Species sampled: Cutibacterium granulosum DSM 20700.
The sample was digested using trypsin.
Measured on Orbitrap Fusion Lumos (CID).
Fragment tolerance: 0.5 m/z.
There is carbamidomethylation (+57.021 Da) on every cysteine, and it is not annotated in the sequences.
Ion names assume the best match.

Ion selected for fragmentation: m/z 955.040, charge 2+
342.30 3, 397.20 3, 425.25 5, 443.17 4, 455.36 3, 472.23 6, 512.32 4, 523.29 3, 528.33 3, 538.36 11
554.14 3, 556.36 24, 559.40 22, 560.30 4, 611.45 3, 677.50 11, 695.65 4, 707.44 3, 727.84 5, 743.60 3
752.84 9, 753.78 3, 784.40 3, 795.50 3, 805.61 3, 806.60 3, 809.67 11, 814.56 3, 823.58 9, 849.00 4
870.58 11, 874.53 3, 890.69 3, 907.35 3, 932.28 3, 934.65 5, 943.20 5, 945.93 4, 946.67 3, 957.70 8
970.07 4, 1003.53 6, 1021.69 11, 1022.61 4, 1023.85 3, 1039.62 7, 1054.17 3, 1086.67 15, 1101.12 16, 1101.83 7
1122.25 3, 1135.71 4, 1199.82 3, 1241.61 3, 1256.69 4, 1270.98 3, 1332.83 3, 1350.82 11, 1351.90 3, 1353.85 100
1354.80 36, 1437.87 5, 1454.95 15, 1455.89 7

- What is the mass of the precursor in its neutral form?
  1908.065 Da, calculated as (m/z − 1.00728) × 2.

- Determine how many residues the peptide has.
  The peptide has 18 residues.

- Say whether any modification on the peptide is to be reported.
  Nope.

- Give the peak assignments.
  * 472.23 = y4
* 559.40 = y5 +S
* 870.58 = y8 +PTI
* 957.70 = y9 +S
* 1086.67 = y10 +E
* 1199.82 = y11 +L
* 1256.69 = y12 +G
* 1353.85 = y13 +P
* 677.50 = y13^2
* 1454.95 = y14 +T
* 849.00 = y16^2 +EL
* 342.30 = b3 +VIE
* 556.36 = b5 +LT
* 823.58 = b8 +PGL
* 1039.62 = b10 +ES
* 1350.82 = b13 +PTI
* 538.36 = b5-18
* 805.61 = b8-18
* 934.65 = b9-18
* 1021.69 = b10-18
* 1332.83 = b13-18
* 528.33 = a5
* 795.50 = a8
* 560.30 = y5 iso1
* 1022.61 = b10-18 iso1
* 1351.90 = b13 iso1
* 1354.80 = y13 iso1
* 1455.89 = y14 iso1

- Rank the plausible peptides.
  VIELTPGLESPTISPLSR (confidence 99%)

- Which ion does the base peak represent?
  The ion y13 accounts for m/z 1353.85: the last 13 residues (PGLESPTISPLSR), charge 1+.